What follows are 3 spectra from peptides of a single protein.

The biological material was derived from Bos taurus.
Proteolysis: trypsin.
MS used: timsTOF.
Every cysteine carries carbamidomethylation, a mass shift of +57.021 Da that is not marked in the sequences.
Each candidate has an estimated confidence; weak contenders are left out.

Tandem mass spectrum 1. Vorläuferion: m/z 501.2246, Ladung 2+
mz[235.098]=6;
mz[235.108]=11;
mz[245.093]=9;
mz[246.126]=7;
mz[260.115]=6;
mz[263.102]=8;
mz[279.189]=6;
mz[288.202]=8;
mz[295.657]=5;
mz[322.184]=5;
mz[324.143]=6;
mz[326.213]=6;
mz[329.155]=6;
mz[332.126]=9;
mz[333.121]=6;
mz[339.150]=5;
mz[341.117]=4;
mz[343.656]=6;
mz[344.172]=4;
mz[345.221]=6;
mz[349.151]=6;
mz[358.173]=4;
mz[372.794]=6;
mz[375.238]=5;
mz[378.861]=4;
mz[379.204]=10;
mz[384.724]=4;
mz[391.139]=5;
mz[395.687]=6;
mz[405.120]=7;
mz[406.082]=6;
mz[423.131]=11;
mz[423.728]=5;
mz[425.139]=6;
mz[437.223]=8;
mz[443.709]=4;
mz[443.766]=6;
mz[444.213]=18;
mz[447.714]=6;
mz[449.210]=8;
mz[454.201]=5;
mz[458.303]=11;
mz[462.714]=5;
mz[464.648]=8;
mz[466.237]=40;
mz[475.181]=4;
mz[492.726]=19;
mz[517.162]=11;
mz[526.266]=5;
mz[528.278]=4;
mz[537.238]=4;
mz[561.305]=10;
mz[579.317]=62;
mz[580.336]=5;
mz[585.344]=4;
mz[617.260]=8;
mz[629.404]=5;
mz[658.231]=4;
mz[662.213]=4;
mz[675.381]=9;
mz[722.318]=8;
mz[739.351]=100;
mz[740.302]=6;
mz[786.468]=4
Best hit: DFCISGFR (prob. 0.99)
Labelled peaks:
mz[235.098]=6 "unassigned";
mz[235.108]=11 "a2";
mz[245.093]=9 "b2-H2O";
mz[246.126]=7 "unassigned";
mz[260.115]=6 "unassigned";
mz[263.102]=8 "b2";
mz[279.189]=6 "unassigned";
mz[288.202]=8 "unassigned";
mz[295.657]=5 "unassigned";
mz[322.184]=5 "y2";
mz[324.143]=6 "unassigned";
mz[326.213]=6 "unassigned";
mz[329.155]=6 "unassigned";
mz[332.126]=9 "unassigned";
mz[333.121]=6 "unassigned";
mz[339.150]=5 "unassigned";
mz[341.117]=4 "unassigned";
mz[343.656]=6 "unassigned";
mz[344.172]=4 "unassigned";
mz[345.221]=6 "unassigned";
mz[349.151]=6 "unassigned";
mz[358.173]=4 "unassigned";
mz[372.794]=6 "unassigned";
mz[375.238]=5 "unassigned";
mz[378.861]=4 "unassigned";
mz[379.204]=10 "y3";
mz[384.724]=4 "unassigned";
mz[391.139]=5 "unassigned";
mz[395.687]=6 "unassigned";
mz[405.120]=7 "b3-H2O";
mz[406.082]=6 "unassigned";
mz[423.131]=11 "b3";
mz[423.728]=5 "unassigned";
mz[425.139]=6 "unassigned";
mz[437.223]=8 "unassigned";
mz[443.709]=4 "y7^2";
mz[443.766]=6 "unassigned";
mz[444.213]=18 "unassigned";
mz[447.714]=6 "unassigned";
mz[449.210]=8 "y4-NH3";
mz[454.201]=5 "unassigned";
mz[458.303]=11 "unassigned";
mz[462.714]=5 "unassigned";
mz[464.648]=8 "unassigned";
mz[466.237]=40 "y4";
mz[475.181]=4 "unassigned";
mz[492.726]=19 "unassigned";
mz[517.162]=11 "unassigned";
mz[526.266]=5 "unassigned";
mz[528.278]=4 "unassigned";
mz[537.238]=4 "unassigned";
mz[561.305]=10 "y5-H2O";
mz[579.317]=62 "y5";
mz[580.336]=5 "unassigned";
mz[585.344]=4 "unassigned";
mz[617.260]=8 "unassigned";
mz[629.404]=5 "unassigned";
mz[658.231]=4 "unassigned";
mz[662.213]=4 "unassigned";
mz[675.381]=9 "unassigned";
mz[722.318]=8 "y6-NH3";
mz[739.351]=100 "y6";
mz[740.302]=6 "unassigned";
mz[786.468]=4 "unassigned"

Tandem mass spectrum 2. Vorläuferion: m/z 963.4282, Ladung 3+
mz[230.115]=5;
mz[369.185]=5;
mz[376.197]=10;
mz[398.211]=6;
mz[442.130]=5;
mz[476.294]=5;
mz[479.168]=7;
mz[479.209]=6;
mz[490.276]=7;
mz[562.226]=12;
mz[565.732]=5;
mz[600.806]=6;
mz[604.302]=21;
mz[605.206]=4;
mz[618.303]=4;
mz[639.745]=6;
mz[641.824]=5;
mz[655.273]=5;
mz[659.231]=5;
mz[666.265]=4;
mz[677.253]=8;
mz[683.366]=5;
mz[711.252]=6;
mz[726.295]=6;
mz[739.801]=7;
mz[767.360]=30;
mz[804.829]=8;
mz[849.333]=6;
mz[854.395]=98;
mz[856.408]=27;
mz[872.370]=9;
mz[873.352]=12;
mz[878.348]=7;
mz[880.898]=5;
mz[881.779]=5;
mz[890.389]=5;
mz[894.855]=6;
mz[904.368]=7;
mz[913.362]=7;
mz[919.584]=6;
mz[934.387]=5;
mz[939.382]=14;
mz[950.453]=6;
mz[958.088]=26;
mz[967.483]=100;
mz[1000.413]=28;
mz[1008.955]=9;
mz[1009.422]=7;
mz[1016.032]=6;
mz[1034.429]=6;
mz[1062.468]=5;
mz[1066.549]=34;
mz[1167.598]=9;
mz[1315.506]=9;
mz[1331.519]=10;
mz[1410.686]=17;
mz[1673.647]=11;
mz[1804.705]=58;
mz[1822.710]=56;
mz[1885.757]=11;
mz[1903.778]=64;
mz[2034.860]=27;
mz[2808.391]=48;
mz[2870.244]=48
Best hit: QTGQM[Oxidation]FYQESDFENTVISYDLSNR (prob. 0.99)
Labelled peaks:
mz[230.115]=5 "b2";
mz[369.185]=5 "unassigned";
mz[376.197]=10 "y3";
mz[398.211]=6 "unassigned";
mz[442.130]=5 "unassigned";
mz[476.294]=5 "unassigned";
mz[479.168]=7 "unassigned";
mz[479.209]=6 "int(ISYD)";
mz[490.276]=7 "unassigned";
mz[562.226]=12 "b5";
mz[565.732]=5 "unassigned";
mz[600.806]=6 "unassigned";
mz[604.302]=21 "y5";
mz[605.206]=4 "unassigned";
mz[618.303]=4 "unassigned";
mz[639.745]=6 "unassigned";
mz[641.824]=5 "unassigned";
mz[655.273]=5 "unassigned";
mz[659.231]=5 "unassigned";
mz[666.265]=4 "unassigned";
mz[677.253]=8 "unassigned";
mz[683.366]=5 "unassigned";
mz[711.252]=6 "unassigned";
mz[726.295]=6 "unassigned";
mz[739.801]=7 "unassigned";
mz[767.360]=30 "y6";
mz[804.829]=8 "unassigned";
mz[849.333]=6 "unassigned";
mz[854.395]=98 "y7";
mz[856.408]=27 "unassigned";
mz[872.370]=9 "b7";
mz[873.352]=12 "unassigned";
mz[878.348]=7 "unassigned";
mz[880.898]=5 "unassigned";
mz[881.779]=5 "unassigned";
mz[890.389]=5 "unassigned";
mz[894.855]=6 "unassigned";
mz[904.368]=7 "unassigned";
mz[913.362]=7 "unassigned";
mz[919.584]=6 "unassigned";
mz[934.387]=5 "unassigned";
mz[939.382]=14 "unassigned";
mz[950.453]=6 "y8-NH3";
mz[958.088]=26 "unassigned";
mz[967.483]=100 "y8";
mz[1000.413]=28 "b8";
mz[1008.955]=9 "y17^2";
mz[1009.422]=7 "unassigned";
mz[1016.032]=6 "unassigned";
mz[1034.429]=6 "unassigned";
mz[1062.468]=5 "unassigned";
mz[1066.549]=34 "y9";
mz[1167.598]=9 "y10";
mz[1315.506]=9 "unassigned";
mz[1331.519]=10 "b11";
mz[1410.686]=17 "y12";
mz[1673.647]=11 "unassigned";
mz[1804.705]=58 "b15-H2O";
mz[1822.710]=56 "b15";
mz[1885.757]=11 "unassigned";
mz[1903.778]=64 "b16-H2O";
mz[2034.860]=27 "b17";
mz[2808.391]=48 "unassigned";
mz[2870.244]=48 "unassigned"

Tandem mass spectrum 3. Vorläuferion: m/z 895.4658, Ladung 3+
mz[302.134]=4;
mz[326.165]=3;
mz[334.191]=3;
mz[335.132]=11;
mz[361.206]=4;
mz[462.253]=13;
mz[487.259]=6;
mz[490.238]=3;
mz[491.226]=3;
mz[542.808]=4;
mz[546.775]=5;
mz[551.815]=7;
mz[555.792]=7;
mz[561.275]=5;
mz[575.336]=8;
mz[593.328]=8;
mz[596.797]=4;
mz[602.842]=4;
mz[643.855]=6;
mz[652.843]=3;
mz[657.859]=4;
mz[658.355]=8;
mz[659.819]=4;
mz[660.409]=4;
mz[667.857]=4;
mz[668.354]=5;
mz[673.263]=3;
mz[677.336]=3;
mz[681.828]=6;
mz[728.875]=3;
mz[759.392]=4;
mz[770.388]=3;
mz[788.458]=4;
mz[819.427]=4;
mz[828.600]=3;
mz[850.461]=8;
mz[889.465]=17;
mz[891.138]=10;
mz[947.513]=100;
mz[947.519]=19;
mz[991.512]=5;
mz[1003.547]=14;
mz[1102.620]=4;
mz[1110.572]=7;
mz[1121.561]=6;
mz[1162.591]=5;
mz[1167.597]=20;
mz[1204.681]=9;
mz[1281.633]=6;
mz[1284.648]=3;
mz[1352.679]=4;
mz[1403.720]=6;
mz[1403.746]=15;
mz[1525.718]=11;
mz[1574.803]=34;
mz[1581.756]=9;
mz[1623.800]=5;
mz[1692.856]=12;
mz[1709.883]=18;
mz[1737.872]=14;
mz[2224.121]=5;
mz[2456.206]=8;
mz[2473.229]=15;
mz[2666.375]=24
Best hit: LVPVHLESQVTEANGYPFQLTVDK (prob. 0.99)
Labelled peaks:
mz[302.134]=4 "int(TEA)";
mz[326.165]=3 "unassigned";
mz[334.191]=3 "unassigned";
mz[335.132]=11 "int(NGY)";
mz[361.206]=4 "y3";
mz[462.253]=13 "y4";
mz[487.259]=6 "unassigned";
mz[490.238]=3 "unassigned";
mz[491.226]=3 "unassigned";
mz[542.808]=4 "b10-H2O^2";
mz[546.775]=5 "unassigned";
mz[551.815]=7 "b10^2";
mz[555.792]=7 "y9^2";
mz[561.275]=5 "unassigned";
mz[575.336]=8 "y5";
mz[593.328]=8 "b11-H2O^2";
mz[596.797]=4 "unassigned";
mz[602.842]=4 "unassigned";
mz[643.855]=6 "unassigned";
mz[652.843]=3 "unassigned";
mz[657.859]=4 "b12-H2O^2";
mz[658.355]=8 "unassigned";
mz[659.819]=4 "unassigned";
mz[660.409]=4 "unassigned";
mz[667.857]=4 "unassigned";
mz[668.354]=5 "unassigned";
mz[673.263]=3 "unassigned";
mz[677.336]=3 "unassigned";
mz[681.828]=6 "unassigned";
mz[728.875]=3 "unassigned";
mz[759.392]=4 "b14^2";
mz[770.388]=3 "unassigned";
mz[788.458]=4 "b7";
mz[819.427]=4 "unassigned";
mz[828.600]=3 "unassigned";
mz[850.461]=8 "y7";
mz[889.465]=17 "parent-H2O^3";
mz[891.138]=10 "unassigned";
mz[947.513]=100 "unassigned";
mz[947.519]=19 "y8";
mz[991.512]=5 "unassigned";
mz[1003.547]=14 "b9";
mz[1102.620]=4 "b10";
mz[1110.572]=7 "y9";
mz[1121.561]=6 "unassigned";
mz[1162.591]=5 "b21^2";
mz[1167.597]=20 "y10";
mz[1204.681]=9 "unassigned";
mz[1281.633]=6 "y11";
mz[1284.648]=3 "unassigned";
mz[1352.679]=4 "y12";
mz[1403.720]=6 "unassigned";
mz[1403.746]=15 "b13";
mz[1525.718]=11 "unassigned";
mz[1574.803]=34 "b15";
mz[1581.756]=9 "unassigned";
mz[1623.800]=5 "unassigned";
mz[1692.856]=12 "unassigned";
mz[1709.883]=18 "a16";
mz[1737.872]=14 "b16";
mz[2224.121]=5 "unassigned";
mz[2456.206]=8 "unassigned";
mz[2473.229]=15 "unassigned";
mz[2666.375]=24 "unassigned"

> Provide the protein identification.
1-aminocyclopropane-1-carboxylate synthase homolog (inactive) like (ACCSL, A0AAA9T1J8).

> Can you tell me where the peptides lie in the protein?
QTGQMFYQESDFENTVISYDLSNR (252-275), LVPVHLESQVTEANGYPFQLTVDK (419-442), DFCISGFR (533-540).

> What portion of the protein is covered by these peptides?
They account for 56 of the protein's 723 residues (8%).